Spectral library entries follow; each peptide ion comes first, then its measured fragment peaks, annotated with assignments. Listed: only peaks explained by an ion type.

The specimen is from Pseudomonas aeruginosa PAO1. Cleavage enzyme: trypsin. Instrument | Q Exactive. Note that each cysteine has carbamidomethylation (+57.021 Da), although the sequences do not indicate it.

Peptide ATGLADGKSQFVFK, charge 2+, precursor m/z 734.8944
[120.08,495] [immonium F] [129.10,928] [y1-H2O+] [145.10,211] [a2+] [147.11,631] [y1+] [155.08,141] [b2-H2O+]
[212.10,984] [b3-H2O+] [230.11,438] [b3+] [276.17,119] [y2-H2O+] [294.18,921] [y2+] [315.20,614] [a4+]
[343.20,159] [b4+] [563.79,232] [y10++] [648.85,567] [y12++] [699.38,244] [y13++] [725.88,434] [parent-H2O++]
[755.41,160] [y6+] [940.52,727] [y8+] [1055.56,1000] [y9+] [1126.59,973] [y10+] [1175.61,187] [b12+]
[1296.68,166] [y12+]
How sure: secure, 99%